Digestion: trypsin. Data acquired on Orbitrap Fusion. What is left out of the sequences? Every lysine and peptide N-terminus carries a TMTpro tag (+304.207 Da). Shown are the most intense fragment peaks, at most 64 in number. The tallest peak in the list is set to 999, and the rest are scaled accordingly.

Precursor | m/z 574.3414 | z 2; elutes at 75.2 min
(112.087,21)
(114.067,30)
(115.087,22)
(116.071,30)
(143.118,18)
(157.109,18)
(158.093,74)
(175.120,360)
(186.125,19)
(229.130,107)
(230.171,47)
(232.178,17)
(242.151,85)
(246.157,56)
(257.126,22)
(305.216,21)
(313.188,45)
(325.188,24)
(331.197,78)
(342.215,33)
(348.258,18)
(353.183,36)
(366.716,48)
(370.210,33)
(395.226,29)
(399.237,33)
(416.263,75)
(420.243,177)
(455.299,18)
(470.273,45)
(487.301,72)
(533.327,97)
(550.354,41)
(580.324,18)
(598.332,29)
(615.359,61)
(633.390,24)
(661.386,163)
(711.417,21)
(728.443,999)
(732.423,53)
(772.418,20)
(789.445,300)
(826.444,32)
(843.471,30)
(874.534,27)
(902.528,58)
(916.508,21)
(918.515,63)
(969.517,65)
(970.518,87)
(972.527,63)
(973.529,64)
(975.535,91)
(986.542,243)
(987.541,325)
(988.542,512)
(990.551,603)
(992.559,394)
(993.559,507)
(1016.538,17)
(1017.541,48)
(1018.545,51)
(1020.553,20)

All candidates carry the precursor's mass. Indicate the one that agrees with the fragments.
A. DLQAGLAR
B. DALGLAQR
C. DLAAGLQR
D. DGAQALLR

DLQAGLAR, option A. How many b and y ions does each candidate match? 12 for A, 5 for B, 7 for C and 3 for D.

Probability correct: 0.99
Matched peaks:
- 728.443: y7
- 175.120: y1
- 789.445: b5
- 420.243: b1
- 661.386: b3
- 229.130: y2-NH3
- 533.327: b2
- 242.151: int LQ
- 416.263: y4
- 158.093: y1-NH3
- 487.301: y5
- 615.359: y6
- 902.528: b6
- 246.157: y2
- 732.423: b4
- 313.188: int LQA
- 470.273: y5-NH3
- 399.237: y4-NH3
- 370.210: int LQAG
- 342.215: y3-NH3
- 598.332: y6-NH3
- 874.534: a6
- 633.390: a3
- 257.126: int QAG
- 112.087: imm R-NH3
- 305.216: tag ion
- 711.417: y7-NH3
- 772.418: b5-NH3
- 157.109: y1-H2O